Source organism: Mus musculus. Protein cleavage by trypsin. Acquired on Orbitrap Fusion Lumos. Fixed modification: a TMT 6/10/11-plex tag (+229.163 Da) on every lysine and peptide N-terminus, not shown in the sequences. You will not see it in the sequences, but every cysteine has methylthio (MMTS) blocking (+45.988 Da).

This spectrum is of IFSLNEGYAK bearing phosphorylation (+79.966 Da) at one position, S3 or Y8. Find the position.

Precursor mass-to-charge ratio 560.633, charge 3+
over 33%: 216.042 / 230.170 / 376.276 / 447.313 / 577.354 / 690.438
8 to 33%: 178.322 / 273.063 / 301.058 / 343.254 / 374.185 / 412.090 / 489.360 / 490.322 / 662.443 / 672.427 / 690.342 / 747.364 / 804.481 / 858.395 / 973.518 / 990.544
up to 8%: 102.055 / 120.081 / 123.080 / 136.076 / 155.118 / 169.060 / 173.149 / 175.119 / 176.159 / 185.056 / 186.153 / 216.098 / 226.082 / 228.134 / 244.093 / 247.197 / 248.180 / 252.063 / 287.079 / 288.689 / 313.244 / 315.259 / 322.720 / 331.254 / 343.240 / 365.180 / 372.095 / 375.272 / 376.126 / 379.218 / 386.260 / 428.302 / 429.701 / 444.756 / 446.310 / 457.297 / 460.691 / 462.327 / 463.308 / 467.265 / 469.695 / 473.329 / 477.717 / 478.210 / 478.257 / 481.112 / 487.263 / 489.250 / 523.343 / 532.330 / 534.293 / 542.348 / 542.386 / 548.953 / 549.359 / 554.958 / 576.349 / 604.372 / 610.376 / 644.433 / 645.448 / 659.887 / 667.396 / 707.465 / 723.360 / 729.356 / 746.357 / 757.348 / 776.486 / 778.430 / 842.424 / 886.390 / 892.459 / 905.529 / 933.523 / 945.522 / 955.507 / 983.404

For b_3 at 577.354, b_4 at 690.438 and y_4 at 747.364, Y8 gives a match and placement on S3 gives none. Site: Y8. Peptide: IFSLNEGY(ph)AK.

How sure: confident
Fragment assignments: y_1 at 376.276 | y_2 at 447.313 | y_3 at 690.342 | y_4 at 747.364 | y_4++ at 374.185 | b_1 at 343.254 | b_2 at 490.322 | b_3 at 577.354 | b_4 at 690.438 | b_5 at 804.481 | b_6 at 933.523 | b_7 at 990.544 | y_4-H2O at 729.356 | y_5-H2O at 858.395 | y_5-H2O++ at 429.701 | b_4-H2O at 672.427 | b_7-NH3 at 973.518 | a_1 at 315.259 | a_2 at 462.327 | a_3 at 549.359 | a_4 at 662.443 | a_5 at 776.486 | a_6 at 905.529 | precursor-NH3+++ at 554.958 | NE-CO internal at 216.098 | NE-H2O internal at 226.082 | LN internal at 228.134 | NE internal at 244.093 | GY(ph)-CO internal at 273.063 | GY(ph) internal at 301.058 | GY(ph)A internal at 372.095 | imm(E) at 102.055 | imm(F) at 120.081 | imm(Y) at 136.076 | imm(Y(ph)) at 216.042 | cleaved tag at 230.170